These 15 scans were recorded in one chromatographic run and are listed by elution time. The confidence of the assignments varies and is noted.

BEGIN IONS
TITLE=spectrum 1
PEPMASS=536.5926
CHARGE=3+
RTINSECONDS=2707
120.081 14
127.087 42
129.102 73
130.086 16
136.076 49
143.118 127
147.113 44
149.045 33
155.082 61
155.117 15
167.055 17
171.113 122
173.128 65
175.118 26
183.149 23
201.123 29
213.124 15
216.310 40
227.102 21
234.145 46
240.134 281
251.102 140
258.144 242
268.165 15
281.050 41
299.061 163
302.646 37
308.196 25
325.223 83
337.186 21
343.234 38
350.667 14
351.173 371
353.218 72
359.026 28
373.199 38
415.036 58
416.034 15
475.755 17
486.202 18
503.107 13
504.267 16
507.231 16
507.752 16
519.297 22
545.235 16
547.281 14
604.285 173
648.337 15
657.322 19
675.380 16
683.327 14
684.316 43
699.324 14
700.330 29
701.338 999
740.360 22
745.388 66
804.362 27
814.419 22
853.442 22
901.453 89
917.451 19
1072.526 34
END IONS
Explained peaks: y1 147.113, y4 519.297, y5 648.337, y6 745.388, y6(2+) 373.199, y9 1072.526, b9(2+) 545.235, y1-H2O 129.102, y1-NH3 130.086, a2 251.102, imm Y 136.076
Shortlist: {"DYEKPETPEC(cam)VLK": "favoured, 80%", "anything else": "outside chance, 20%"}

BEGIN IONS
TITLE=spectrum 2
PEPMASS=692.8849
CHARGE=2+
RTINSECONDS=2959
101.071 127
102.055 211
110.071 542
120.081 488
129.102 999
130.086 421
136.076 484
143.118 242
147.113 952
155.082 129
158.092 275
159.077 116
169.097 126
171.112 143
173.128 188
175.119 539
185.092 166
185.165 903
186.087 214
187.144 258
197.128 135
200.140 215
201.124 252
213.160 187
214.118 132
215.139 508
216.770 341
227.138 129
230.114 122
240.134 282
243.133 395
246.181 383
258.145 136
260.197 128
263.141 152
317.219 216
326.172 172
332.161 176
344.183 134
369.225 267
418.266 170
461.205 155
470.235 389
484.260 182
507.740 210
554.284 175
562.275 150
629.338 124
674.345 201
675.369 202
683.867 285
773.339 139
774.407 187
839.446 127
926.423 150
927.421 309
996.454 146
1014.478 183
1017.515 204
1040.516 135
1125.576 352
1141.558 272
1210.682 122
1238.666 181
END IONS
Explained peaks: y1 147.113, y2 260.197, y3 317.219, y4 418.266, y7 774.407, b2 227.138, b7 839.446, b8(2+) 484.260, b10 1125.576, b11 1238.666, y1-H2O 129.102, y1-NH3 130.086, b10-H2O(2+) 554.284, imm Q 101.071, imm E 102.055
Shortlist: {"(+26)-ISVREPMQTGIK": "favoured, 70%", "anything else": "outside chance, 30%"}

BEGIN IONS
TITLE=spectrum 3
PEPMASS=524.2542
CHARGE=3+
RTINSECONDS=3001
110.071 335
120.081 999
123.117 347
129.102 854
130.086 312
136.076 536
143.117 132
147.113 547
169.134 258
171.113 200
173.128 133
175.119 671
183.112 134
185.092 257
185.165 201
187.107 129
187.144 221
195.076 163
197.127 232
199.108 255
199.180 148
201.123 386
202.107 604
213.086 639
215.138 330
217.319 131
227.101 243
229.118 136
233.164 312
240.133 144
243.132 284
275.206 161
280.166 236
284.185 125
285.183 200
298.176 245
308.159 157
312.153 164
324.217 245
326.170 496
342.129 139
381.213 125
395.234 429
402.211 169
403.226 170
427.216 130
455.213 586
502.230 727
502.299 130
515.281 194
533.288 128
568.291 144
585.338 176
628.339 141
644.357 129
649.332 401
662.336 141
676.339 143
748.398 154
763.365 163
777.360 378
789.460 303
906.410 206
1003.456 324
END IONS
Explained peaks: y1 147.113, y2 275.206, y4 533.288, y5 662.336, y6 777.360, y7 906.410, y8 1003.456, y8(2+) 502.230, b2 213.086, b3 326.170, b4 455.213, b5 568.291, y1-H2O 129.102, y1-NH3 130.086, y4-H2O 515.281, b2-H2O 195.076, b3-H2O 308.159, a2 185.092, a3 298.176, a4 427.216, internal PED 342.129
Shortlist: {"(+26)-EGLELPEDEEEKK": "probable, 90%"}
Bond coverage: 10 of 12 | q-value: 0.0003

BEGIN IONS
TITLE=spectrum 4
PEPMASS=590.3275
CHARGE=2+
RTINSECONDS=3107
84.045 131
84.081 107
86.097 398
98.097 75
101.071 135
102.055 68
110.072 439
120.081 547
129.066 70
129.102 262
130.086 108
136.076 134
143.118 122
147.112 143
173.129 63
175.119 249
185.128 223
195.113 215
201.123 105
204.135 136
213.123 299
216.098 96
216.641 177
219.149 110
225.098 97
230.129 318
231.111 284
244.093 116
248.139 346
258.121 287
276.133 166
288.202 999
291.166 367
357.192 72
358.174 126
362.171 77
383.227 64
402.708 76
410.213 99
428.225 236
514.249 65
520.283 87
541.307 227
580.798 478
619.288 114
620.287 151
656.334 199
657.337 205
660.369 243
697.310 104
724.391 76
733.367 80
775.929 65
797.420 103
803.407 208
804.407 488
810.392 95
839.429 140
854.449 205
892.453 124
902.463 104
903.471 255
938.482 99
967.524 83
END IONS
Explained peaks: y1 175.119, y2 288.202, y6 660.369, y7 797.420, y8 854.449, y9 967.524, b2 213.123, b4 383.227, b5 520.283, b9 892.453, b2-H2O 195.113, a1 98.097, a2 185.128, imm L/I 86.097, imm H 110.072
Shortlist: {"(+26)-VSLGHSVADLR": "favoured, 80%", "anything else": "outside chance, 20%"}

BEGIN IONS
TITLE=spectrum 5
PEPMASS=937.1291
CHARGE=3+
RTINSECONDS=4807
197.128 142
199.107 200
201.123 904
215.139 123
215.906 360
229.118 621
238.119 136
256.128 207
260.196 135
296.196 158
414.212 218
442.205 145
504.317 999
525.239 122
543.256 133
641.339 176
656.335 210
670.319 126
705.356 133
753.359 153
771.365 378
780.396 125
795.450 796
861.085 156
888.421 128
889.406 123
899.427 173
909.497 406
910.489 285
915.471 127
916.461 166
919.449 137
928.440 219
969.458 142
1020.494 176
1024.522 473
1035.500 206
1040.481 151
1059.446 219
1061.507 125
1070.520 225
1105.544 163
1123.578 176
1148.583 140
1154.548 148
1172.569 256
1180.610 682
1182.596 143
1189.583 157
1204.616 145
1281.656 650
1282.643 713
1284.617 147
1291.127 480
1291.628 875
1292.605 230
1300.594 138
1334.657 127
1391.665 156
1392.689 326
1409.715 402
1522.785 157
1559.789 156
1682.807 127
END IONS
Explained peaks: y2 260.196, y4 504.317, y7 795.450, y8 909.497, y9 1024.522, y10 1123.578, y11 1180.610, y12 1281.656, y12(2+) 641.339, y13 1409.715, y13(2+) 705.356, y14 1522.785, y19(2+) 1070.520, y23(2+) 1291.127, y23(3+) 861.085, b2 229.118, b6 670.319, b7 771.365, y13-NH3 1392.689, b7-H2O 753.359, a2 201.123, internal TL-H2O 197.128, internal TP 199.107, internal TL 215.139, internal PTG-H2O 238.119, internal PTG 256.128, internal PTGW 442.205, internal PTGWT 543.256, internal PTGWTL 656.335, y23(2+) iso1 1291.628
Shortlist: {"(+26)-TTPTGWTLDQC(cam)IQTGVDNPGHPFIK": "probable, 85%", "anything else": "outside chance, 15%"}
Bond coverage: 13 of 24 | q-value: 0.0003

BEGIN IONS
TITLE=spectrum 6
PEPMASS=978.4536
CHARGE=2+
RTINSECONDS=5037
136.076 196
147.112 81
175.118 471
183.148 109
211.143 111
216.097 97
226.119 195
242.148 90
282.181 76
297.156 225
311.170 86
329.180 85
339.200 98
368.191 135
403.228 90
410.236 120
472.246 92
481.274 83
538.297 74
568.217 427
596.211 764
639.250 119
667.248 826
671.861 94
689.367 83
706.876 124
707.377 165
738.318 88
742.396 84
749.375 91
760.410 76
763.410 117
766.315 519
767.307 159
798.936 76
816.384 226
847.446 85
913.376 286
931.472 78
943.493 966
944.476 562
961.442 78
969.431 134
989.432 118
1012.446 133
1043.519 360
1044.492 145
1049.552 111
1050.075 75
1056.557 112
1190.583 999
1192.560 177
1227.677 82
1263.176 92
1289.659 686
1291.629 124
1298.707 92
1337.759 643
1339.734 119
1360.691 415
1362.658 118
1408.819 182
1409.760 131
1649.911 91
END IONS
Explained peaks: y1 175.118, y3 403.228, y6 816.384, y8 1043.519, y9 1190.583, y10 1289.659, y11 1360.691, y12(2+) 749.375, b5 596.211, b6 667.248, b7 766.315, b8 913.376, b9 1012.446, a5 568.217, a6 639.250, a7 738.318, parent-H2O(2+) 969.431, internal QS 216.097, imm Y 136.076
Shortlist: {"C(pyrocam)LSDHAVFVQSYYLDR": "favoured, 70%", "anything else": "outside chance, 30%"}

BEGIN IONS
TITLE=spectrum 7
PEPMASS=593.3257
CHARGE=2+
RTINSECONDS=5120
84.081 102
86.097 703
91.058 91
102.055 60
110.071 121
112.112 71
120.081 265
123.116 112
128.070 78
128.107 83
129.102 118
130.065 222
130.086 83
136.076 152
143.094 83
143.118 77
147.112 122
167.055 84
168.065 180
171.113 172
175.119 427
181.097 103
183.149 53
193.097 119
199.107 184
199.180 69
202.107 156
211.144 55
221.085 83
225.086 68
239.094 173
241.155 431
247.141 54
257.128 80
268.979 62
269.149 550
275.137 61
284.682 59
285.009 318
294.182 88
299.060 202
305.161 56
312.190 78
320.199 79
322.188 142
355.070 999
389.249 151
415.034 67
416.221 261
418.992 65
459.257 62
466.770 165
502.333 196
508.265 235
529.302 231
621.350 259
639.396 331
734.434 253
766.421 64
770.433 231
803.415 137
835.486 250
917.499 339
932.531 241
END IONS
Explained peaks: y1 175.119, y3 389.249, y4 502.333, y5 639.396, y5(2+) 320.199, y6 770.433, y7 917.499, y7(2+) 459.257, b2 269.149, b3 416.221, a1 112.112, a2 241.155, imm L/I 86.097, imm E 102.055, imm H 110.071, imm F 120.081
Shortlist: {"(+26)-LEFMHILTR": "probable, 85%", "anything else": "outside chance, 15%"}
Bond coverage: 6 of 8 | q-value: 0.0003

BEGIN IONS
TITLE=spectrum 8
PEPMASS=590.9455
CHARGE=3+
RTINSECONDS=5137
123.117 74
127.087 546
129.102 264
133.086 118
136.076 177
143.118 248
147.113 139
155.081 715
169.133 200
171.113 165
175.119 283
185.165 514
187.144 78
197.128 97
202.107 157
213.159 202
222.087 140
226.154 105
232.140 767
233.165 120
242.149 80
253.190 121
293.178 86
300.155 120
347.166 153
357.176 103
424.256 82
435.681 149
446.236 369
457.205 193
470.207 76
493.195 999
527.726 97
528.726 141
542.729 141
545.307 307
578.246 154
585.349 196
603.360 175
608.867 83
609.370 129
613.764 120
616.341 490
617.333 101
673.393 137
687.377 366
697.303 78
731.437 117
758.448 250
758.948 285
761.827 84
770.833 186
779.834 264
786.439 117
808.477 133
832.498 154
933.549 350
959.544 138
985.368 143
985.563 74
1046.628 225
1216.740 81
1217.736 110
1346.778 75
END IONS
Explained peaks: y1 175.119, y2 232.140, y3 347.166, y4 446.236, y5 545.307, y6 616.341, y7 687.377, y8 786.439, y10(2+) 527.726, y14(2+) 779.834, b2 213.159, b8 985.368, y13-H2O(2+) 697.303, y14-H2O(2+) 770.833, a2 185.165, internal VAA 242.149, internal DVAA 357.176
Shortlist: {"VIFLEDDDVAAVVDGR, carrying a calcium ion in place of two protons (+37.947 Da) at an undetermined site": "probable, 90%"}

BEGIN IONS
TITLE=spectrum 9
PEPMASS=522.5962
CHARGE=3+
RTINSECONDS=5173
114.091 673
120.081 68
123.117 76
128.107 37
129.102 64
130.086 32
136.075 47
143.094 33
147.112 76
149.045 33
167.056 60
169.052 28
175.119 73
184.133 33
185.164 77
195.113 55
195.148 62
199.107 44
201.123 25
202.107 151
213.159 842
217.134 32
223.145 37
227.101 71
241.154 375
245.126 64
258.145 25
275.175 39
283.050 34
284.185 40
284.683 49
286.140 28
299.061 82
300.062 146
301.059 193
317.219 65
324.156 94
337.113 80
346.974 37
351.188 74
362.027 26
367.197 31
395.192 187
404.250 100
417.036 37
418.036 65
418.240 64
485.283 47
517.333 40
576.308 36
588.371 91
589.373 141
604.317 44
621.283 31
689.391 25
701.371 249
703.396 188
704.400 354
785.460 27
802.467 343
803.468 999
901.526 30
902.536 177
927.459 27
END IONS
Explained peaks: y1 175.119, y4 418.240, y5 604.317, y6 701.371, y6(2+) 351.188, y8 927.459, b2 245.126, a2 217.134, imm F 120.081
Shortlist: {"(+26)-FAPPEAPEPWSGVR": "uncertain, 40%", "anything else": "uncertain, 60%"}

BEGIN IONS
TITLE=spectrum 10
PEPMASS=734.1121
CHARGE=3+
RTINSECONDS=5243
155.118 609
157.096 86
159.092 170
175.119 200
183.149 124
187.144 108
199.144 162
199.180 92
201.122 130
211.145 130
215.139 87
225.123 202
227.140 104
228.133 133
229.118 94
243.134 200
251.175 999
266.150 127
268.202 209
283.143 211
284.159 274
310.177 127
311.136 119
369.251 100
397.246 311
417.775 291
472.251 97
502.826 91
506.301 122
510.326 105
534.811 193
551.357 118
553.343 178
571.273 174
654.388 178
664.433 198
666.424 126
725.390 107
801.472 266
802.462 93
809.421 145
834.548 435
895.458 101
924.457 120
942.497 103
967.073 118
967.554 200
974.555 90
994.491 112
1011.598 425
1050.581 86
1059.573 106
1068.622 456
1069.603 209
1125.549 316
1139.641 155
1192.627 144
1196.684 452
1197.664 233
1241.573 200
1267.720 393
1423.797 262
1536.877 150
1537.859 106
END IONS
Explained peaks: y5 553.343, y6 654.388, y7 801.472, y9 1011.598, y9(2+) 506.301, y10 1068.622, y10(2+) 534.811, y11 1139.641, y12 1196.684, y13 1267.720, y15 1423.797, y16 1536.877, y20(2+) 967.073, b2 268.202, b5 551.357, b6 664.433, b8 834.548, b8(2+) 417.775, b10(2+) 502.826, b2-NH3 251.175, internal GV 157.096, internal PL-CO 183.149, internal PL 211.145, internal GVA 228.133, internal PSV-H2O 266.150, internal PSV 284.159, internal PSVI 397.246, internal PSVII 510.326
Shortlist: {"(+26)-LKPSVIIGVAGAGPLFTHGVIK": "probable, 85%", "anything else": "outside chance, 15%"}
Bond coverage: 13 of 21 | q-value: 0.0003

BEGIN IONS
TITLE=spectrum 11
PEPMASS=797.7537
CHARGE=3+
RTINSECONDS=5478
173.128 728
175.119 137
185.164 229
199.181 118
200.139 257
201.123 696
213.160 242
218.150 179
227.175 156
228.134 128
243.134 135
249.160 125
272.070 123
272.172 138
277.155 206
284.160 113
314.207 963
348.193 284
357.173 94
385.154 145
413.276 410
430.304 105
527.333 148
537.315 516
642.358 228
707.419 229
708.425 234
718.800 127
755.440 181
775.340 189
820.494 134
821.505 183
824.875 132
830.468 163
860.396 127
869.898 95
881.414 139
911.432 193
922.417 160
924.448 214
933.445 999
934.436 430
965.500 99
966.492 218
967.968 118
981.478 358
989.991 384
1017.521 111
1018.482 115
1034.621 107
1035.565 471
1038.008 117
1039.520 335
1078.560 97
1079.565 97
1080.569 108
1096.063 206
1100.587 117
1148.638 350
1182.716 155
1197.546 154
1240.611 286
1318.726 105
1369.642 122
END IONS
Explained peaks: y2 218.150, y4 430.304, y13 1369.642, y18(2+) 933.445, y19(2+) 989.991, y20(2+) 1039.520, y21(2+) 1096.063, b2 201.123, b3 314.207, b4 413.276, y2-H2O 200.139, y18-H2O(2+) 924.448, y19-NH3(2+) 981.478, b8-H2O 820.494, a2 173.128
Shortlist: {"SLLVIPNTLAVNAAQDSTDLVAK + a calcium ion in place of two protons (+37.947 Da) (site open)": "uncertain, 40%", "anything else": "uncertain, 60%"}

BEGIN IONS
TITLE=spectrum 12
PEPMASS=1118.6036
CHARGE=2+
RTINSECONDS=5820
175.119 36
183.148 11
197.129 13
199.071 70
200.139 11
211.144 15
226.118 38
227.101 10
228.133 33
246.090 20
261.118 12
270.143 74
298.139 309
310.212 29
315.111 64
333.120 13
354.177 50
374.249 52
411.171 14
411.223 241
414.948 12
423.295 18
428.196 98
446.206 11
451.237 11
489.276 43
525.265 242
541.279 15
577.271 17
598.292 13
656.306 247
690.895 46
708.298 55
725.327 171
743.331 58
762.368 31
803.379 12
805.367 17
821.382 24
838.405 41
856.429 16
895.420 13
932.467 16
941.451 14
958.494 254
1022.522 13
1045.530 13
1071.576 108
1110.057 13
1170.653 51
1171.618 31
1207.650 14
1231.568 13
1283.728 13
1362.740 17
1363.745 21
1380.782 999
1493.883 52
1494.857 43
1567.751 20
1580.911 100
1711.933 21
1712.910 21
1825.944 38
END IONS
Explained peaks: y1 175.119, y3 374.249, y4 489.276, y7 762.368, y9 958.494, y10 1071.576, y11 1170.653, y12 1283.728, y13 1380.782, y13(2+) 690.895, y15 1580.911, y16 1711.933, b2 199.071, b3 298.139, b4 411.223, b5 525.265, b6 656.306, b7 743.331, b8 856.429, y13-NH3 1363.745, b7-H2O 725.327, b8-H2O 838.405, a3 270.143, internal IP-CO 183.148, internal PV 197.129, internal KA 200.139, internal IP 211.144, internal IN 228.133, internal NM 246.090, internal PIV 310.212, internal NMS-H2O 315.111, internal NMS 333.120, internal IPIV 423.295, internal INMS 446.206
Shortlist: {"(+26)-DGVINMSIPIVLPVSADDKAR": "probable, 90%"}
Bond coverage: 15 of 20 | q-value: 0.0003

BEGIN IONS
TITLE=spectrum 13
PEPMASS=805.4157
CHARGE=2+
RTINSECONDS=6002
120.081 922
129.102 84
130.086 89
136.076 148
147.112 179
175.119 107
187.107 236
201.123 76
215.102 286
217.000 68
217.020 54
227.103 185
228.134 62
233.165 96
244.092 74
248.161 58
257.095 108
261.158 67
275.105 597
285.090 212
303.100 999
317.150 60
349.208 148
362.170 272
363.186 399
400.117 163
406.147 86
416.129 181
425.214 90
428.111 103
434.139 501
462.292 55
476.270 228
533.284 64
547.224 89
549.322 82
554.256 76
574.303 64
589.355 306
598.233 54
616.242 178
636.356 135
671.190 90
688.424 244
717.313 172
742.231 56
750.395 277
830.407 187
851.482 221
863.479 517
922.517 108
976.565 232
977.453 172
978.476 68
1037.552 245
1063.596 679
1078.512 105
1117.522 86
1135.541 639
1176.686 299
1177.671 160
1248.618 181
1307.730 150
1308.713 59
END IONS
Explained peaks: y1 147.112, y2 248.161, y3 349.208, y4 462.292, y5 549.322, y6 636.356, y7 750.395, y8 863.479, y9 976.565, y10 1063.596, y11 1176.686, y12 1307.730, b2 303.100, b3 434.139, b4 547.224, y1-H2O 129.102, y1-NH3 130.086, b2-H2O 285.090, b3-H2O 416.129, b5-H2O 616.242, a2 275.105, a3 406.147, internal LS 201.123, internal IN 228.134
Shortlist: {"(ac)-EMMLSIINSSITTK": "favoured, 80%", "anything else": "outside chance, 20%"}

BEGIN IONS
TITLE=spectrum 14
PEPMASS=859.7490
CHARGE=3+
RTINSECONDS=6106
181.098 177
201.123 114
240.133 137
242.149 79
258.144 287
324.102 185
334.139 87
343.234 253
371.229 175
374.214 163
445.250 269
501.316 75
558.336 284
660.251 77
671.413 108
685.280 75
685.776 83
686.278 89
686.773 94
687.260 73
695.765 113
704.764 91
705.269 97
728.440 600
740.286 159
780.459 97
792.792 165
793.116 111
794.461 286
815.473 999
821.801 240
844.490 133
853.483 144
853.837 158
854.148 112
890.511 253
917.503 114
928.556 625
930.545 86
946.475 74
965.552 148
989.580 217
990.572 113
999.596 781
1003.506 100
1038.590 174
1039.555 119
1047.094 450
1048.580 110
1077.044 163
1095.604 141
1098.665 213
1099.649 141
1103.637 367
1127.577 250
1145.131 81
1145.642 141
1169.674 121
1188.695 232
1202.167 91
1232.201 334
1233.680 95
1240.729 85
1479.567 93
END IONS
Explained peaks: y3 374.214, y4 445.250, y5 558.336, y6 671.413, y7 728.440, y8 815.473, y9 928.556, y10 999.596, y11 1098.665, y13 1240.729, y20(2+) 1003.506, y21(2+) 1077.044, y22(2+) 1127.577, b2 324.102, b13 1479.567, internal LSG-H2O 240.133, internal AAV 242.149, internal LSG 258.144, internal VALS 371.229
Shortlist: {"YC(cam)TFNDDIQGTAAVALSGLLAAQR + a sodium ion in place of a proton (+21.982 Da) (site open)": "probable, 90%"}

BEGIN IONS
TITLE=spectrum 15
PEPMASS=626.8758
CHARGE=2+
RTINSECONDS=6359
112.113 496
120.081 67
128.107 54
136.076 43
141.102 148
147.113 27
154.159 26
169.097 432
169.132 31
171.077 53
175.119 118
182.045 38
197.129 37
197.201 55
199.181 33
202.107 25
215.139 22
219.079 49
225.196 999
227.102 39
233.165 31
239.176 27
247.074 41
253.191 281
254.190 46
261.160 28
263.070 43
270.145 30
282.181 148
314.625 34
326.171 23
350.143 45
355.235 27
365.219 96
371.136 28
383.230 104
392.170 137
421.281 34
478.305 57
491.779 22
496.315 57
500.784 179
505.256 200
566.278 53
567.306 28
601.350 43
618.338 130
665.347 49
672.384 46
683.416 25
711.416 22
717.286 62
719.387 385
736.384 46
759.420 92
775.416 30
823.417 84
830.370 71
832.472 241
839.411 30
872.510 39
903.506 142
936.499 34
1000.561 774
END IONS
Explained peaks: y1 175.119, y3 392.170, y4 505.256, y5 618.338, y6 719.387, y7 832.472, y8 903.506, y9 1000.561, y9(2+) 500.784, b2 253.191, b4 421.281, y9-H2O(2+) 491.779, a1 112.113, a2 225.196, internal PA-CO 141.102, internal PA 169.097, internal IT-H2O 197.129, internal IT 215.139, internal LPA 282.181, internal PAIT 383.230, internal PAITI 496.315
Shortlist: {"(+26)-LLPAITILGC(cam)R": "favoured, 80%", "anything else": "outside chance, 20%"}

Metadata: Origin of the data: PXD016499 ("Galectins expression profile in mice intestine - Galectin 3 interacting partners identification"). The sample derives from Mus musculus. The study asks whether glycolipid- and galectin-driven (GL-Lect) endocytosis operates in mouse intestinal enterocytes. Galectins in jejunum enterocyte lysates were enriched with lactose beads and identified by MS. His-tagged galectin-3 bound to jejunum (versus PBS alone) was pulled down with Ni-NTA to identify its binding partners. Sample details: strain: C57BL/6; material: jejunum enterocytes. Digestion enzyme: trypsin. Which fragmentation method? HCD.